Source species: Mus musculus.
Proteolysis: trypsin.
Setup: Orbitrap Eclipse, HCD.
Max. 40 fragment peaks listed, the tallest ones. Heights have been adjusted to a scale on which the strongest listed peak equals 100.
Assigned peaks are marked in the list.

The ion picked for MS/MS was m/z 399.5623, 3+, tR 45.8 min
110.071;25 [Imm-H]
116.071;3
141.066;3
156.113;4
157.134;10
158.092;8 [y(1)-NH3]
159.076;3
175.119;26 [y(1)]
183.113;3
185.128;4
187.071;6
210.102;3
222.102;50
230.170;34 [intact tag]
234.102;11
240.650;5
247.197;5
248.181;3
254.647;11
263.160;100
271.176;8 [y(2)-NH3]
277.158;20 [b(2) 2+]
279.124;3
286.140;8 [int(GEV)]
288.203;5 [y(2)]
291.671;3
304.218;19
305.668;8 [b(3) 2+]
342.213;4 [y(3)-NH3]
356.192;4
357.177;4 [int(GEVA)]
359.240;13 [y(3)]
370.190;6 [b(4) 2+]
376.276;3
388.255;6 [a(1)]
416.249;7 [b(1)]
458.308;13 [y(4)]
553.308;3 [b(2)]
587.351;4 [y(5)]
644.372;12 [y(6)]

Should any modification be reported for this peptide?
Yes. What should be reported: a TMT 6/10/11-plex tag on the N-terminus.

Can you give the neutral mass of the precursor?
Take the m/z, subtract 1.00728, multiply what remains by 3, and you get 1195.665 Da.

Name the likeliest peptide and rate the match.
(+229.16)-WHGEVAIR
Est. probability: 99%

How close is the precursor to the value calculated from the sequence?
Calculation gives m/z 399.5628, hence an error of -1.2 ppm.

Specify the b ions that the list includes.
b1, b2, b3 and b4.

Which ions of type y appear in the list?
y1, y2, y3, y4, y5 and y6.